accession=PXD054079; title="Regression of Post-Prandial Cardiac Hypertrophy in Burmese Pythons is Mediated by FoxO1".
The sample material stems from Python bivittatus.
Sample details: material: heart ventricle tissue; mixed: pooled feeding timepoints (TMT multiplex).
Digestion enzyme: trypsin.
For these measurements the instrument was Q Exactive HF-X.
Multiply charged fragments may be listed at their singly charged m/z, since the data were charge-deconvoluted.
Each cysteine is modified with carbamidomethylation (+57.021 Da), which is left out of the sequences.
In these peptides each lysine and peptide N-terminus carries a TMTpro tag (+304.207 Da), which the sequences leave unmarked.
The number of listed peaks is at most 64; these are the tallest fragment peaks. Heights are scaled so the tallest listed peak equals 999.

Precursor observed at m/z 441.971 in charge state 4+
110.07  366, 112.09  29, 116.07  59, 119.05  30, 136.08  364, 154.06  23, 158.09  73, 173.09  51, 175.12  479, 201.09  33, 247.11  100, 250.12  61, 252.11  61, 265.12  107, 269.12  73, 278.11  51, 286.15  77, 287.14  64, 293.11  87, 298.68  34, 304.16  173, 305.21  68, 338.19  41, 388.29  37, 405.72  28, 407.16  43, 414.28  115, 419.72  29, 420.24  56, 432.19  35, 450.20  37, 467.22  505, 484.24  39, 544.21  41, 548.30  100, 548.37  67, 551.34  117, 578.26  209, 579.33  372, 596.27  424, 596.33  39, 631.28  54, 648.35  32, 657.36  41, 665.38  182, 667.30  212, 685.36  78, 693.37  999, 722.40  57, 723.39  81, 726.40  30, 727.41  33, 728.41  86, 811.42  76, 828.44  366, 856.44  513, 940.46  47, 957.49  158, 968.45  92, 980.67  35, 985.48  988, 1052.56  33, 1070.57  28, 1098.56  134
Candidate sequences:
1. HHNYELAEYER [0.99]
Theoretical neutral mass: 1763.8552 Da; Intensity explained: 85%; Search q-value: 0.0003; Protein: NADH dehydrogenase [ubiquinone] 1 subunit C1, mitochondrial (NDUFC1, A0A9F5IYL6); Order taken from the database: H1-H2
Peak annotations:
110.07  366 (H immonium), 112.09  29 (R-NH3 immonium), 116.07  59 (unknown), 119.05  30 (unknown), 136.08  364 (Y immonium), 154.06  23 (unknown), 158.09  73 (y1-NH3), 173.09  51 (int AE-CO), 175.12  479 (y1), 201.09  33 (int AE), 247.11  100 (unknown), 250.12  61 (int NY-CO), 252.11  61 (int HN), 265.12  107 (int YE-CO), 269.12  73 (unknown), 278.11  51 (int NY), 286.15  77 (b4^3), 287.14  64 (y2-NH3), 293.11  87 (int YE), 298.68  34 (unknown), 304.16  173 (y2), 305.21  68 (intact tag), 338.19  41 (b3-H2O^2), 388.29  37 (unknown), 405.72  28 (unknown), 407.16  43 (int NYE), 414.28  115 (a1), 419.72  29 (b4-H2O^2), 420.24  56 (unknown), 432.19  35 (unknown), 450.20  37 (y3-NH3), 467.22  505 (y3), 484.24  39 (b5-H2O^2), 544.21  41 (int HNYE), 548.30  100 (unknown), 548.37  67 (unknown), 551.34  117 (a2), 578.26  209 (y4-H2O), 579.33  372 (b2), 596.27  424 (y4), 596.33  39 (unknown), 631.28  54 (unknown), 648.35  32 (unknown), 657.36  41 (unknown), 665.38  182 (a3), 667.30  212 (y5), 685.36  78 (unknown), 693.37  999 (b3), 722.40  57 (unknown), 723.39  81 (unknown), 726.40  30 (unknown), 727.41  33 (unknown), 728.41  86 (unknown), 811.42  76 (unknown), 828.44  366 (a4), 856.44  513 (b4), 940.46  47 (unknown), 957.49  158 (a5), 968.45  92 (b5-NH3), 980.67  35 (unknown), 985.48  988 (b5), 1052.56  33 (unknown), 1070.57  28 (a6), 1098.56  134 (b6)